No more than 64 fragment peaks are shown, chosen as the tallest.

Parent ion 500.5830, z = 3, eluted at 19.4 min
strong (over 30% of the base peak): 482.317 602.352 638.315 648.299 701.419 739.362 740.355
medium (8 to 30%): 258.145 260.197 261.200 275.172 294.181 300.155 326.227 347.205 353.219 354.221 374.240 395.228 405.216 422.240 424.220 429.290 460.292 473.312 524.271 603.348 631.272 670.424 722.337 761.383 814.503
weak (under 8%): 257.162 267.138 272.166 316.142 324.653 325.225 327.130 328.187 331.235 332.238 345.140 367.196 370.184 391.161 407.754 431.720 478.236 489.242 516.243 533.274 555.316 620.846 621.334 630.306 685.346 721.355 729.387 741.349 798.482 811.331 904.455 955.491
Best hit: KEFQDITNETFK
P(correct): 99%
Alternatives: none close
Mods: none; Chemical formula: C67H102N16O23; Theoretical neutral mass: 1498.7304 Da; Precursor mass error: -2.1 ppm; Cleavages seen: 9 of 11; Neutral mass: 1498.727 Da; Specificity: one end was not made by the enzyme; Stretches of unproven order: K1-E2, F11-K12
Annotation: 294.181 [y2] | 395.228 [y3] | 524.271 [y4] | 638.315 [y5] | 739.362 [y6] | 370.184 [y6++] | 258.145 [b2] | 405.216 [b3] | 533.274 [b4] | 267.138 [b4++] | 648.299 [b5] | 324.653 [b5++] | 761.383 [b6] | 431.720 [b7++] | 721.355 [y6-H2O] | 722.337 [y6-NH3] | 516.243 [b4-NH3] | 631.272 [b5-NH3] | 316.142 [b5-NH3++] | 327.130 [internal-TNE-H2O] | 345.140 [internal-TNE] | 391.161 [internal-FQD]

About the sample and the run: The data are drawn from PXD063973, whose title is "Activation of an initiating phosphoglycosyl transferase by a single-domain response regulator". Species of origin: Myxococcus xanthus DK 1622. The digesting enzyme was trypsin. The spectra come from Orbitrap Exploris 480, and fragmentation was by HCD.